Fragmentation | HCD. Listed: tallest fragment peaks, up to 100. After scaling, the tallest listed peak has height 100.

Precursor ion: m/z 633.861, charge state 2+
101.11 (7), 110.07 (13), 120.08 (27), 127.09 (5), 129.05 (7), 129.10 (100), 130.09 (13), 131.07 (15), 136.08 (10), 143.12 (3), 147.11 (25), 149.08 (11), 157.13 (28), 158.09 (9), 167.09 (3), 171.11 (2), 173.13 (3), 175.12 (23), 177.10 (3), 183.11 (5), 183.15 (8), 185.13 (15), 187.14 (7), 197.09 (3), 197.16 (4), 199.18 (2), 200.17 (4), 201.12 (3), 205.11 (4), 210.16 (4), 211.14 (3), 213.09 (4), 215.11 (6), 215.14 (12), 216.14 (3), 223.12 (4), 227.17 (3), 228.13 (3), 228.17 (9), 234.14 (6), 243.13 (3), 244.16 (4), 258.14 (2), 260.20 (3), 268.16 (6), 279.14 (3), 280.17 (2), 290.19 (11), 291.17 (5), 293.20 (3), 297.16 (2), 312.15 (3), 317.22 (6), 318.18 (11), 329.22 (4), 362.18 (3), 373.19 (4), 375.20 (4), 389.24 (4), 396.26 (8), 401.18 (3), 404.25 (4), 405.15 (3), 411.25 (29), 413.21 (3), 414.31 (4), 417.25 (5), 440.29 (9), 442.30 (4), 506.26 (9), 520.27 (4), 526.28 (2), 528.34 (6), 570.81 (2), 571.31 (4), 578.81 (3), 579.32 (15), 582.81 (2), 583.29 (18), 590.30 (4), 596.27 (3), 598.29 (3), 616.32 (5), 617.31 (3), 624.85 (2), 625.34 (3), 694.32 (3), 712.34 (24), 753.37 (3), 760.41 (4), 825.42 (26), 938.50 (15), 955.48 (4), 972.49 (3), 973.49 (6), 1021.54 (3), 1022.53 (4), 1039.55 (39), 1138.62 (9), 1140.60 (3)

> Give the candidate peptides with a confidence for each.
KVTLLEGDHVR [99%]

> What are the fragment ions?
ion	m/z
a1+	101.11
immonium H	110.07
y1-NH3+	158.09
y1+	175.12
a2+	200.17
b2-H2O+	210.16
b2-NH3+	211.14
b2+	228.17
b3+	329.22
y3+	411.25
y7++	413.21
a4+	414.31
b4+	442.30
y4+	526.28
y5+	583.29
p-H2O++	624.85
p-NH3++	625.34
y6-H2O+	694.32
y6+	712.34
y7+	825.42
y8+	938.50
y9-H2O+	1021.54
y9-NH3+	1022.53
y9+	1039.55
y10+	1138.62

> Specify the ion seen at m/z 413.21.
The identity of the m/z 413.21 peak is y7++: the last 7 residues (LEGDHVR), charge 2+.

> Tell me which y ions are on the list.
y1, y3, y4, y5, y6, y7, y8, y9 and y10.

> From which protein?
Cold shock domain-containing protein E1 (CSDE1, O75534), residues 307 to 317.